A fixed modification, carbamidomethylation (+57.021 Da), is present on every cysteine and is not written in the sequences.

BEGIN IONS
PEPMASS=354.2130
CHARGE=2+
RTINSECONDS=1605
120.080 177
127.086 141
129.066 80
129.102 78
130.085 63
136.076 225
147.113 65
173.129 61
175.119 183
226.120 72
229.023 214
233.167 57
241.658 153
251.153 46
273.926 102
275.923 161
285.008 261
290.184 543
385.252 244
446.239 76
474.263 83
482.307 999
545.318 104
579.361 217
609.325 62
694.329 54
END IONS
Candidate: AGPPPLR
Est. probability: 0.98
PTMs: none | Formula: C32H54N10O8 | Monoisotopic mass: 706.4126 Da | Error: -1.6 ppm | Cleavages seen: 4 of 6 | Species: Homo sapiens
Assignments:
175.119 → y1
385.252 → y3
482.307 → y4
241.658 → y4²⁺
579.361 → y5
290.184 → y5²⁺
129.066 → b2
226.120 → b3

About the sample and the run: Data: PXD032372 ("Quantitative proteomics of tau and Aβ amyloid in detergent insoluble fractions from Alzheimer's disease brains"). Sample organism: Homo sapiens. The sample: material: frontal cortex; clinical group: Alzheimer's disease. The proteins underwent trypsin digestion. Fragmentation by HCD; spectra measured on Orbitrap Eclipse.